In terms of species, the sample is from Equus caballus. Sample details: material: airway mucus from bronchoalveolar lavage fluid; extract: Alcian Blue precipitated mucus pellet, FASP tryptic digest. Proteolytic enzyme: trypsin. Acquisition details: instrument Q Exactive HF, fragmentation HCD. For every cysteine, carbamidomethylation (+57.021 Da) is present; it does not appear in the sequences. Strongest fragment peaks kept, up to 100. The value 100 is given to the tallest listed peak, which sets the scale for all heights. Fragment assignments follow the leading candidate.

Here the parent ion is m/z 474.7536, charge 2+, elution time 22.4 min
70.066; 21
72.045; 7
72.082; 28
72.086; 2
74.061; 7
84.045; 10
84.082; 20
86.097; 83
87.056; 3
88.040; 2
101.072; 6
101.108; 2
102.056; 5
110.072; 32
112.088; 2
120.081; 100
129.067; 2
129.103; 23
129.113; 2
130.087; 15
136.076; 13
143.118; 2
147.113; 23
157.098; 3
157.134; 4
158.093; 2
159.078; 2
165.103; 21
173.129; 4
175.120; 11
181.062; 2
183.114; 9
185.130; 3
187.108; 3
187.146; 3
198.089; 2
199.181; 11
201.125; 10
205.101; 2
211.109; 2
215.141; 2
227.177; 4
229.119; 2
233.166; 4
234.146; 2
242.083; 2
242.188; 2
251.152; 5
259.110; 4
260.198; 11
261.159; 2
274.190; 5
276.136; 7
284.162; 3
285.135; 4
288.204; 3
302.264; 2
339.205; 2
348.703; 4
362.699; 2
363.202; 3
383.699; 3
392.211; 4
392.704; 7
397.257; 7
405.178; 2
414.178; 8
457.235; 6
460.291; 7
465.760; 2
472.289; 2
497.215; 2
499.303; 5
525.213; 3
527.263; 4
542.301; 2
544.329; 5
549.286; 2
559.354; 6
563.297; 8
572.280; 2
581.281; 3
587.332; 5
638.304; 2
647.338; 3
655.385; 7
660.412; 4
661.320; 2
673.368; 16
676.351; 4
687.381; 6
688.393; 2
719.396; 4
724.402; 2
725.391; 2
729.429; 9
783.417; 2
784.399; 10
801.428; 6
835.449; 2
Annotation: immonium E-H2O at 84.045 | immonium K-NH3 at 84.082 | immonium L/I at 86.097 | immonium Q at 101.072 | immonium K at 101.108 | immonium E at 102.056 | immonium H at 110.072 | immonium F at 120.081 | y1-H2O at 129.103 | y1-NH3 at 130.087 | y1 at 147.113 | y2-H2O at 242.188 | internal-HL at 251.152 | b2-NH3 at 259.110 | y2 at 260.198 | b2 at 276.136 | internal-FH at 285.135 | y6-H2O++ at 392.211 | y6-NH3++ at 392.704 | y3 at 397.257 | b3 at 405.178 | internal-EFH at 414.178 | internal-EFHL at 527.263 | y4 at 544.329 | y5 at 673.368 | y6-H2O at 783.417 | y6-NH3 at 784.399 | y6 at 801.428
Peptide candidates:
1) FQEFHLK	almost certain, 99%
Mods: none
Matched intensity: 56%
Bond coverage: 6 of 6
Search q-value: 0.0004
Organism: Equus caballus
Residues whose order the peaks leave open: none